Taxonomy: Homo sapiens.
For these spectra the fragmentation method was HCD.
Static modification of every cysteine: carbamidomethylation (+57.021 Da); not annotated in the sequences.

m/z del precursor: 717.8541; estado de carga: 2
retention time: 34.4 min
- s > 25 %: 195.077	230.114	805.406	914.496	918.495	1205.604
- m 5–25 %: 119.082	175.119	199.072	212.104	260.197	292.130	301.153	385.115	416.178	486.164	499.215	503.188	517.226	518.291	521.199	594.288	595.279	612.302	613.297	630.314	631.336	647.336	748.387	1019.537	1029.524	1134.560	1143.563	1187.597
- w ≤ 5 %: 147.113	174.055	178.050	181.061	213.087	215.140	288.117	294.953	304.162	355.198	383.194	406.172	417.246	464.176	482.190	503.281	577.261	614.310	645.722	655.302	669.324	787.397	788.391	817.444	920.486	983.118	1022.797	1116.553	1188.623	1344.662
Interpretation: TQADTIGTETLER
Probability correct: 0.90
Modifications: none
Molecular formula: C58H99N17O25
Monoisotopic mass: 1433.6998 Da
Mass error: -4.3 ppm
Intensity explained: 63%
Cleavages seen: 11 of 12
Measured neutral mass: 1433.694 Da
Order not fixed by the main ion series: T1-Q2
Fragment annotation: {"175.119": "y1+", "304.162": "y2+", "417.246": "y3+", "518.291": "y4+", "647.336": "y5+", "748.387": "y6+", "805.406": "y7+", "918.495": "y8+", "1019.537": "y9+", "1134.560": "y10+", "1205.604": "y11+", "230.114": "b2+", "301.153": "b3+", "416.178": "b4+", "517.226": "b5+", "630.314": "b6+", "787.397": "y7-H2O+", "1116.553": "y10-H2O+", "1187.597": "y11-H2O+", "212.104": "b2-H2O+", "213.087": "b2-NH3+", "499.215": "b5-H2O+", "612.302": "b6-H2O+", "669.324": "b7-H2O+", "215.140": "internal-TI", "288.117": "internal-ADT"}